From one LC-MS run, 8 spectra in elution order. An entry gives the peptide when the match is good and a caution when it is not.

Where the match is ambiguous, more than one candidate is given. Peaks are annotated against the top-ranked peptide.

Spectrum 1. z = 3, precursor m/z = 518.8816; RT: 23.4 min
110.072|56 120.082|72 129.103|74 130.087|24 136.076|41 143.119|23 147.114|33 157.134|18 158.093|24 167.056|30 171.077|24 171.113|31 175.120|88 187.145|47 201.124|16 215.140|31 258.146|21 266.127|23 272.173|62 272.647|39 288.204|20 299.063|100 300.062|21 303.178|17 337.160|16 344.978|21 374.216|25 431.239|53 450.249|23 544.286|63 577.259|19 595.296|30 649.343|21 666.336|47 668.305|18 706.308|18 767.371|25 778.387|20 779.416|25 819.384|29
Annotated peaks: none made
Possible peptides: unidentified
Part of the spectrum fits: HQALQAEIAGHEPR (3+), giving y1 (175.12), b2 (266.13), y2 (272.17), b3 (337.16), b4 (450.25), y5 (595.30), b6 (649.34), y6 (666.34), b7 (778.39), y7 (779.42)

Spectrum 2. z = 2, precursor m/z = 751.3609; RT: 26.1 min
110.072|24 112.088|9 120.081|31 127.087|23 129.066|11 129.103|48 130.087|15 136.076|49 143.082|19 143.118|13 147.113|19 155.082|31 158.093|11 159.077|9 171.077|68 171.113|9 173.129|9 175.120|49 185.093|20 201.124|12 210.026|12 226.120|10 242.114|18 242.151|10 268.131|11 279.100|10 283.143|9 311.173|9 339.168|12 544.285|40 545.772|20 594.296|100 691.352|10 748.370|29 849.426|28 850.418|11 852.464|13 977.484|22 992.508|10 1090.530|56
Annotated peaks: none made
Possible peptides: no reliable match

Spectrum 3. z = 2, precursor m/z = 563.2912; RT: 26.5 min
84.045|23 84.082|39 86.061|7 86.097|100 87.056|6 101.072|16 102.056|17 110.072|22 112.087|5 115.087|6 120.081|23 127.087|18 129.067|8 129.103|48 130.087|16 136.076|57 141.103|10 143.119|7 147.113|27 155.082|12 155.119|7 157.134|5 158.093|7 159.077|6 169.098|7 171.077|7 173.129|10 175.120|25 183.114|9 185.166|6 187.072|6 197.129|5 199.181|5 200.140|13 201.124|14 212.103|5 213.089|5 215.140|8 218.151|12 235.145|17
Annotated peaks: none made
Possible peptides: no confident match

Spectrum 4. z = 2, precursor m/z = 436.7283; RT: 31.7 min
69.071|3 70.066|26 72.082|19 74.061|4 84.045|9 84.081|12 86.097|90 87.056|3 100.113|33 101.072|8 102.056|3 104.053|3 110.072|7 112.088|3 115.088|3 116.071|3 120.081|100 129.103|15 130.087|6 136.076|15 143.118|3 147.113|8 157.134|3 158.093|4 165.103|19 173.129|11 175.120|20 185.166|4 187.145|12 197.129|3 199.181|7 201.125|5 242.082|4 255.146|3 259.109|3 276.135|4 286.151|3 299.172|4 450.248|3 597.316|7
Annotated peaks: none made
Possible peptides: no peptide assigned

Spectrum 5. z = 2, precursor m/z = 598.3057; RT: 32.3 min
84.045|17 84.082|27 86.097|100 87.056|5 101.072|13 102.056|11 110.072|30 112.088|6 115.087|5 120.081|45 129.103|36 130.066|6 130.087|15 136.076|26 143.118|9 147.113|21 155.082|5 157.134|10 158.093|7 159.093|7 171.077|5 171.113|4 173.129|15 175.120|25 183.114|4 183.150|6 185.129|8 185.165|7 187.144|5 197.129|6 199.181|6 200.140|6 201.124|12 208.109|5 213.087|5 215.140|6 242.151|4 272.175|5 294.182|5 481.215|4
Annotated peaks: y1 +K (147.11), y2 +F (294.18), y1-H2O (129.10), y1-NH3 (130.09), b2-H2O (208.11), a1 (101.07), immonium Q-NH3 (84.05), immonium K-NH3 (84.08), immonium N (87.06), immonium F (120.08), immonium Y (136.08), immonium W (159.09)
Possible peptides: {"QPNWAYAAFK": "low"}

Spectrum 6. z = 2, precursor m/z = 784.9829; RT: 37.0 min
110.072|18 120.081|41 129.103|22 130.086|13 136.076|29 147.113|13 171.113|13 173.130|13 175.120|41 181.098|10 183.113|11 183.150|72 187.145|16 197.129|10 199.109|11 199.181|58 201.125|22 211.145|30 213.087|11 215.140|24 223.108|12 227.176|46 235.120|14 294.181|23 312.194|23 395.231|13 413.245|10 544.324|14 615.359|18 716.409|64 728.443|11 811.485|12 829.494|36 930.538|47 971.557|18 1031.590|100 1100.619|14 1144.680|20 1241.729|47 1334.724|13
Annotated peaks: y1 +R (175.12), y4 +QQI (544.32), y5 +A (615.36), y6 +T (716.41), y7 +L (829.49), y8 +T (930.54), y9 +T (1031.59), y10 +I (1144.68), y11 +P (1241.73), b2 +LL (227.18), y7-H2O (811.49), a2 (199.18), int. TP-CO (171.11), int. TP-H2O (181.10), int. PI-CO (183.15), int. LT-CO (187.15), int. LT-H2O (197.13), int. TP (199.11), int. PI (211.15), int. LT (215.14), int. LTP-H2O (294.18), int. LTP (312.19), int. TPIT (413.25)
Possible peptides: {"LLTPITTLTAQQIR": "very high"}
Modified residues: none | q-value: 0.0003

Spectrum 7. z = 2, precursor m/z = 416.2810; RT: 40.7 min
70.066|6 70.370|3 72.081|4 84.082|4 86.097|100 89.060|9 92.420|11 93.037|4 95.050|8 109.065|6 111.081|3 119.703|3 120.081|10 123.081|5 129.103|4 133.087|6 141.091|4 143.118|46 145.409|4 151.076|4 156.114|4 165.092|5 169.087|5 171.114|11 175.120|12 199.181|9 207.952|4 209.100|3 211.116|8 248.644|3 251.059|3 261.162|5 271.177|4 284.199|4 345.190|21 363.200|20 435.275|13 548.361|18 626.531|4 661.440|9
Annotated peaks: none made
Possible peptides: no peptide assigned

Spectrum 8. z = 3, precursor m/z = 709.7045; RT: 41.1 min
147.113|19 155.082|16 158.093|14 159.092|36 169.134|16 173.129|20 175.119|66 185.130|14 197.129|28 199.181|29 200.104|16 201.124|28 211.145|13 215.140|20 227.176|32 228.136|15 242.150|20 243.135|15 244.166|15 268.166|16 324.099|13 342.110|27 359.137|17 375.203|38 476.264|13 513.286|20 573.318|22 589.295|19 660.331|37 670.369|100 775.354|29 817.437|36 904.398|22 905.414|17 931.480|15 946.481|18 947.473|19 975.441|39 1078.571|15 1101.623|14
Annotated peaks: y1 +R (175.12), y3 +AE (375.20), y5 +VD (589.30), y6 +A (660.33), y7 +D (775.35), y8 +E (904.40), y9 +A (975.44), b2 +IL (227.18), y1-NH3 (158.09), a2 (199.18), int. PVA (268.17)
Possible peptides: {"ILLQGTPVAQMAEDAVDAER": "high"}
Modified residues: none | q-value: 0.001

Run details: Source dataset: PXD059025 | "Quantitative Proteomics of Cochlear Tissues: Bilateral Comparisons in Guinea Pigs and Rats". The study covers Rattus norvegicus and Cavia porcellus. Digest: trypsin. The instrument was Q Exactive, and the fragmentation method was HCD.